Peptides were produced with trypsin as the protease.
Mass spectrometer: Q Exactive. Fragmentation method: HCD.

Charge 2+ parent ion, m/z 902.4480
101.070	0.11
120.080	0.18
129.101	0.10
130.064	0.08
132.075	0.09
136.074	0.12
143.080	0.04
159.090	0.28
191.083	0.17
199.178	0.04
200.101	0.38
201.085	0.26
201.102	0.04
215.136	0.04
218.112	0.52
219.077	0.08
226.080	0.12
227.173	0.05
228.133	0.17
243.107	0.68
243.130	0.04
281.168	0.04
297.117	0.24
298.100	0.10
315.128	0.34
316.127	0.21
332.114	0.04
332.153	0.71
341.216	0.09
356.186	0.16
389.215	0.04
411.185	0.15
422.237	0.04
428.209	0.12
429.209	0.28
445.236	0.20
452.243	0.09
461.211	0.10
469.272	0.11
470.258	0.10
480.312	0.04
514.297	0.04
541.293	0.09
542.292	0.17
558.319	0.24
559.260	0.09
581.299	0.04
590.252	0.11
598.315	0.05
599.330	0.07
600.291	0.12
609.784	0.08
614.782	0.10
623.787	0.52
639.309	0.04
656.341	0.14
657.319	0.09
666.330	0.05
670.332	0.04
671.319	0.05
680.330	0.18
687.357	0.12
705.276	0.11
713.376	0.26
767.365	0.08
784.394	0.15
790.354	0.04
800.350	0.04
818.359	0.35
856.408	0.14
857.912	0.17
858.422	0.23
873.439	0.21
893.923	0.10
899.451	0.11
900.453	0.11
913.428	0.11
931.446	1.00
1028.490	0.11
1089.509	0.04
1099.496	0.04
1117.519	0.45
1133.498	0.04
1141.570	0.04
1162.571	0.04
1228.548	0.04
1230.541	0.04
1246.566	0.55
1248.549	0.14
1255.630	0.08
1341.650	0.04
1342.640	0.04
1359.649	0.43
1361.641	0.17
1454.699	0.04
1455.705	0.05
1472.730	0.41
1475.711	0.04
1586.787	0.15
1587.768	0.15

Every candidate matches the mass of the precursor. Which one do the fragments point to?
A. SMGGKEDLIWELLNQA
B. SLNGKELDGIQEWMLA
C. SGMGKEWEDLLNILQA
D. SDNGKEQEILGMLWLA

A, i.e. SMGGKEDLIWELLNQA. In terms of matched b and y ions, the counts are 21 for A, 1 for B, 9 for C and 2 for D.

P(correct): 0.99
Peak annotations:
- Imm-Q, 101.070
- Imm-W, 159.090
- a2, 191.083
- int. LI-CO, 199.178
- y2-H2O, 200.101
- y2-NH3, 201.085
- y2-H2O isotope, 201.102
- int. EL-CO, 215.136
- y2, 218.112
- b2, 219.077
- int. LI, 227.173
- int. LN, 228.133
- int. NQ, 243.107
- int. EL, 243.130
- y3-NH3, 315.128
- int. WE, 316.127
- y3, 332.153
- int. LLN, 341.216
- y4-NH3, 428.209
- int. IWE, 429.209
- y4, 445.236
- b5, 461.211
- int. LLNQ, 469.272
- int. ELLN, 470.258
- y5-NH3, 541.293
- int. LIWE, 542.292
- y5, 558.319
- b10 2+, 559.260
- b6, 590.252
- b11-H2O 2+, 614.782
- b11 2+, 623.787
- y6-NH3, 670.332
- b12-H2O 2+, 671.319
- b12 2+, 680.330
- y6, 687.357
- b7, 705.276
- y14-H2O 2+, 784.394
- b8-H2O, 800.350
- b8, 818.359
- y7-NH3, 856.408
- b15 2+, 857.912
- y7, 873.439
- prec-NH3 2+, 893.923
- b9-H2O, 913.428
- b9, 931.446
- b10-H2O, 1099.496
- b10, 1117.519
- b11-H2O, 1228.548
- b11, 1246.566
- b12-H2O, 1341.650
- b12-NH3, 1342.640
- b12, 1359.649
- b13-H2O, 1454.699
- b13-NH3, 1455.705
- b13, 1472.730
- b14, 1586.787